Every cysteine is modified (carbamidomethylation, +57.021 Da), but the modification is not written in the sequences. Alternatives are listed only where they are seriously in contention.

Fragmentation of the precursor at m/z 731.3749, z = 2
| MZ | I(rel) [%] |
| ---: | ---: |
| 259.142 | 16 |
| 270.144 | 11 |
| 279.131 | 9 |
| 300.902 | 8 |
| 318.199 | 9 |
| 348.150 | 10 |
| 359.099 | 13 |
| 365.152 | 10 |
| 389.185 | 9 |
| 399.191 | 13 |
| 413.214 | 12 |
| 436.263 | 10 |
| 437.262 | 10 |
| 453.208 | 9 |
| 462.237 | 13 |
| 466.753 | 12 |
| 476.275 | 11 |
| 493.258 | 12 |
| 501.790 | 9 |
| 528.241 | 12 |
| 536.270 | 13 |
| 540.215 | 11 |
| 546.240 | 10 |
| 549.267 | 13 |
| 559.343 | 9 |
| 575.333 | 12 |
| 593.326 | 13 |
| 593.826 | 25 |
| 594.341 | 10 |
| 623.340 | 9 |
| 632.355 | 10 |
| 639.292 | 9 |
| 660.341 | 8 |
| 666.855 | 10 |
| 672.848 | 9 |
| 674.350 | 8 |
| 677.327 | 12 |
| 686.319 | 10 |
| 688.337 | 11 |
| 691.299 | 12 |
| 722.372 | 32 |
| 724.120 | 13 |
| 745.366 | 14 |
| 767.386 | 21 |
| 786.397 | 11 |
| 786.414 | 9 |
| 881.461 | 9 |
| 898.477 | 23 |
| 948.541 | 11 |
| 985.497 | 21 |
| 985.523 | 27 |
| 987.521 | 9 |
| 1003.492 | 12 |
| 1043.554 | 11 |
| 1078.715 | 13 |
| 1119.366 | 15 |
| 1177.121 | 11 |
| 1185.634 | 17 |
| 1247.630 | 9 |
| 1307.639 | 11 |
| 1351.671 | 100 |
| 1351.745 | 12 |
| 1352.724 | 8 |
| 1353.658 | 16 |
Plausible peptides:
* EFSLSIVHSWEK 99%
PTMs: none; Chemical formula: C68H100N16O20; Precursor mass error: +3.6 ppm; Explained intensity: 23%; Cleavages seen: 7 of 11; Neutral mass: 1460.735 Da
Matched peaks: 722.372: p-H2O 2+; 985.523: y8; 898.477: y7; 767.386: y6-H2O; 1185.634: y10; 549.267: y4; 462.237: y3; 593.326: y10 2+; 493.258: y8 2+; 666.855: y11 2+; 686.319: y5; 881.461: y7-NH3

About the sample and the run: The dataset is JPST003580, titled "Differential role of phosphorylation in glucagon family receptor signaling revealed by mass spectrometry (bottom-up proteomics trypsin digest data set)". Source organism: Homo sapiens. Recorded for this sample: strain: FreeStyle 293-F; material: cells; treatment: biotinylated GCGR agonist; dose: 1 µM; time: 10 min. Digestion enzyme: trypsin.